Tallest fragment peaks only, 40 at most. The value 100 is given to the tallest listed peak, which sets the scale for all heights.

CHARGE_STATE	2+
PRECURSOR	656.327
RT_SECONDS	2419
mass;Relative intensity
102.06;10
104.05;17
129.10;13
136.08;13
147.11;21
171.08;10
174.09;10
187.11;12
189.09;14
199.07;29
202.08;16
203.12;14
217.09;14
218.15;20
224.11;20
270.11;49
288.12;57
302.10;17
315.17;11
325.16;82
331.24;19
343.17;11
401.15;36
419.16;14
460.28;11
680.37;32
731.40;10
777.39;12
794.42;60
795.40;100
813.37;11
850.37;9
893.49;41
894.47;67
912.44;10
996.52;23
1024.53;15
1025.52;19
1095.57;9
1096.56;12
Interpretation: ESAMVNGYELAK [almost certain, 99%]
Matched intensity: 52%; Bond coverage: 9 of 11; Observed mass: 1310.639 Da
Peak annotations: {"147.11": "y1 +K", "218.15": "y2 +A", "331.24": "y3 +L", "460.28": "y4 +E", "680.37": "y6 +GY", "794.42": "y7 +N", "893.49": "y8 +V", "1024.53": "y9 +M", "1095.57": "y10 +A", "217.09": "b2 +ES", "288.12": "b3 +A", "419.16": "b4 +M", "129.10": "y1-H2O", "777.39": "y7-NH3", "199.07": "b2-H2O", "270.11": "b3-H2O", "401.15": "b4-H2O", "102.06": "a1", "189.09": "a2", "104.05": "imm. M", "136.08": "imm. Y"}

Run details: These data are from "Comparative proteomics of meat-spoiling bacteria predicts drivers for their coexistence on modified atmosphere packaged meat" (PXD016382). Peptides were produced with trypsin as the protease. The instrument in this experiment was Q Exactive HF-X; ions were fragmented by HCD.